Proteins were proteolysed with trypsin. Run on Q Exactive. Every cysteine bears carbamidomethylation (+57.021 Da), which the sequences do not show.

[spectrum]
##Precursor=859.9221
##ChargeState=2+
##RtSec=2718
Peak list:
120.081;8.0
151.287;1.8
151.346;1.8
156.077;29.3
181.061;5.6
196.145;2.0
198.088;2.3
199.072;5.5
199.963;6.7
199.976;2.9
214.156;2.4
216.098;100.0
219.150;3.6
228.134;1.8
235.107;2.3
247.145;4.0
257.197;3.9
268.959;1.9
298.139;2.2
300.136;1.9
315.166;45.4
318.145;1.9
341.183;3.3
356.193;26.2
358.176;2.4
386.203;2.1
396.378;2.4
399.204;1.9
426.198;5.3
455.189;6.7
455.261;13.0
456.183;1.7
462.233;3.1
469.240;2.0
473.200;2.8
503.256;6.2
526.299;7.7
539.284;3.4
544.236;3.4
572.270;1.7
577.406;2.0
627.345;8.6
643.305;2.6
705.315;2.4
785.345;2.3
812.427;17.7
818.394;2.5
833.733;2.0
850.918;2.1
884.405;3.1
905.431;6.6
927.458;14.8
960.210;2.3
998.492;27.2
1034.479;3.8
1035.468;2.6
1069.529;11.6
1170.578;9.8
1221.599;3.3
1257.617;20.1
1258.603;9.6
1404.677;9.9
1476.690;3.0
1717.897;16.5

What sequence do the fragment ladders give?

Precursor m/z 859.9221 at 2+ works out to 1717.830 Da neutral mass.

Series: y; read from: C-terminus; start: water plus a proton (19.018):
y1 156.077: +137.059 = H
y3 356.193: +200.116 = perhaps L/I + S, or T + V (order unknown)
y4 455.261: +99.068 = V
y5 526.299: +71.038 = A
y6 627.345: +101.046 = T
y8 812.427: +185.082 = perhaps A + N, or G + Q (order unknown)
y9 927.458: +115.031 = D
y10 998.492: +71.034 = A
y11 1069.529: +71.037 = A
y12 1170.578: +101.049 = T
y13 1257.617: +87.039 = S
y14 1404.677: +147.060 = F
The last y ion falls 314.16 short of MH+, which corresponds to perhaps K + W (order unknown)

b series from the N-terminal end, starting value H+ (1.007):
b2 216.098: +215.091 = perhaps N + T, or Q + S (order unknown)
b3 315.166: +99.068 = V
b4 462.233: +147.067 = F

Combined: [215.091]VFSTAAD[185.082]TAV[200.116]H. These steps give only the mass of each gap.

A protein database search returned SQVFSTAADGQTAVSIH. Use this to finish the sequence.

SQ weighs 215.091, for the gap of 215.091.
GQ weighs 185.080, for the gap of 185.082.
SI weighs 200.116, for the gap of 200.116.
The whole peptide comes to 1717.827 Da, against 1717.830 measured.

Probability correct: 99%
Labelled peaks: 216.10 = b2; 315.17 = b3; 156.08 = y1; 998.49 = y10; 356.19 = y3; 1257.62 = y13; 812.43 = y8; 927.46 = y9; 455.26 = y4; 1069.53 = y11; 1404.68 = y14; 1170.58 = y12; 627.35 = y6; 120.08 = imm. F; 526.30 = y5; 199.07 = b2-NH3; 247.15 = internal-VF; 219.15 = internal-VF-CO; 462.23 = b4; 235.11 = internal-FS; 198.09 = b2-H2O; 298.14 = b3-NH3; 850.92 = p-H2O(2+); 228.13 = internal-QV